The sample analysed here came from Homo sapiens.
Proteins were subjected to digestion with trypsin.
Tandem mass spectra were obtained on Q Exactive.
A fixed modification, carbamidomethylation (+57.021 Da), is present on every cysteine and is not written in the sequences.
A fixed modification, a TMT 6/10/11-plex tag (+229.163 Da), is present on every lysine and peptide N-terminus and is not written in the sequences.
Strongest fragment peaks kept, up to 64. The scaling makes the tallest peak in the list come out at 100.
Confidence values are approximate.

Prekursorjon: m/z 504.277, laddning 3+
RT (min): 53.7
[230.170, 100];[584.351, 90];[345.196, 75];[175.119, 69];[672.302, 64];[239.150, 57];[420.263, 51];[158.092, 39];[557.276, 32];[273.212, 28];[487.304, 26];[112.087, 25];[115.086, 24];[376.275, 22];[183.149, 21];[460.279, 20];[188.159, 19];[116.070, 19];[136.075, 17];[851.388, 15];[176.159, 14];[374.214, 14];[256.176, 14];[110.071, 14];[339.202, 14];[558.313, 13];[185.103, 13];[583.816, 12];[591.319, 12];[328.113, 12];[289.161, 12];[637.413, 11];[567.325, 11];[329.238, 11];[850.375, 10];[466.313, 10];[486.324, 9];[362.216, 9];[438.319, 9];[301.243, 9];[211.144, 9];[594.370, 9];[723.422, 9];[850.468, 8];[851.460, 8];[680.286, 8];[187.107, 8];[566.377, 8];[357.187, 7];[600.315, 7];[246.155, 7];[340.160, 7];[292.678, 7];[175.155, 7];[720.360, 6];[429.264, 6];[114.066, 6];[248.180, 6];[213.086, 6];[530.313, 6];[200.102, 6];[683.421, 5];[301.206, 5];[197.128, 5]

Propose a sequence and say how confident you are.
DPN(deam)DVRPIQAR
Conf.: 0.95

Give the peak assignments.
{"175.119": "y1", "246.155": "y2", "374.214": "y3", "584.351": "y5", "292.678": "y5++", "420.263": "y7++", "583.816": "y10++", "345.196": "b1", "557.276": "b3", "672.302": "b4", "158.092": "y1-NH3", "357.187": "y3-NH3", "567.325": "y5-NH3", "723.422": "y6-NH3", "362.216": "y6-NH3++", "183.149": "PI-CO internal", "200.102": "QA internal", "211.144": "PI internal", "213.086": "PN(deam) internal", "256.176": "VR internal", "328.113": "PN(deam)D internal", "339.202": "PIQ internal", "466.313": "VRPI internal", "112.087": "immonium R-NH3", "230.170": "whole tag"}

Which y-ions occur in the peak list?
y1, y2, y3, y5, y7 and y10.

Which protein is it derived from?
Pinin (PNN, Q9H307), residues 33 to 43.

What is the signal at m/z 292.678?
m/z 292.678 = y5++; the last 5 residues (PIQAR), charge 2+.

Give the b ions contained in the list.
b1, b3 and b4.